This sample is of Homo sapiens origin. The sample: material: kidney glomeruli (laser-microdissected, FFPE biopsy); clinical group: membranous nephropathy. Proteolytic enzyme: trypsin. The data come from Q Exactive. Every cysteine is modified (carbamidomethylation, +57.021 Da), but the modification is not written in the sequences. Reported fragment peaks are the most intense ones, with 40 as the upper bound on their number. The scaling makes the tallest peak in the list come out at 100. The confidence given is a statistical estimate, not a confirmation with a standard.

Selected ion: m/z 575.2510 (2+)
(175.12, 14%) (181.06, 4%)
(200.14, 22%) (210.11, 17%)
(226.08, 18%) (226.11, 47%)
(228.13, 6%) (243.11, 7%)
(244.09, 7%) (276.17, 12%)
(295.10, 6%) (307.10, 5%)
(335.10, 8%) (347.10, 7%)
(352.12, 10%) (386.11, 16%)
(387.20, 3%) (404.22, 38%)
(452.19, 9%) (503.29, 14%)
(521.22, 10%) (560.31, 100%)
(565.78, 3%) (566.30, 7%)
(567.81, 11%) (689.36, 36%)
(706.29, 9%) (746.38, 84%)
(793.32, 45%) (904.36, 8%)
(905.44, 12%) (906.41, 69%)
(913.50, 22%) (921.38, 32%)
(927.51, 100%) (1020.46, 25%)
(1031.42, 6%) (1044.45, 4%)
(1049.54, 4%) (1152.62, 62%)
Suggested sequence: ENCGEGVQTR 0.99
Mods: only the fixed ones
Calculated mass: 1148.4880 Da
Matched intensity: 49%
Organism: Homo sapiens
Order not fixed by the main ion series: E1-N2
Peaks accounted for: 175.12: y1 +R, 276.17: y2 +T, 404.22: y3 +Q, 503.29: y4 +V, 560.31: y5 +G, 689.36: y6 +E, 746.38: y7 +G, 906.41: y8 +C, 244.09: b2 +EN, 387.20: y3-NH3, 226.08: b2-H2O, 386.11: b3-H2O, 200.14: int. VQ-CO, 228.13: int. VQ, 347.10: int. CGE